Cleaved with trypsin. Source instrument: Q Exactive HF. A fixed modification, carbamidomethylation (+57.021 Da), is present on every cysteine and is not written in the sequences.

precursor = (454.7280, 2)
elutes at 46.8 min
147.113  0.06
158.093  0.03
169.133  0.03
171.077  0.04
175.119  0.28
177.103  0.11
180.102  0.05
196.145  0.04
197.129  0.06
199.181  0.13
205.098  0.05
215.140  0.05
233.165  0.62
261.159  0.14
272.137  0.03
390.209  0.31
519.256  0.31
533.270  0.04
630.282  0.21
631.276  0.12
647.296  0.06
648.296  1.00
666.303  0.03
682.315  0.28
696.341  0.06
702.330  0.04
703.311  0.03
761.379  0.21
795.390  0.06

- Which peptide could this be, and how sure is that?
  FLEETNR
Assignment confidence: 0.99

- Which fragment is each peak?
  175.119 -> y1, 519.256 -> y4, 648.296 -> y5, 761.379 -> y6, 261.159 -> b2, 390.209 -> b3, 158.093 -> y1-17, 272.137 -> y2-17, 630.282 -> y5-18, 631.276 -> y5-17, 233.165 -> a2

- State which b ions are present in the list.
  b2 and b3.

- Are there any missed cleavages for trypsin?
  The peptide contains none.

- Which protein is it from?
  Cullin-4B (CUL4B, Q13620), residues 389 to 395.

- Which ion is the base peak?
  Assignment for m/z 648.296: y5, i.e. the last 5 residues (EETNR), charge 1+.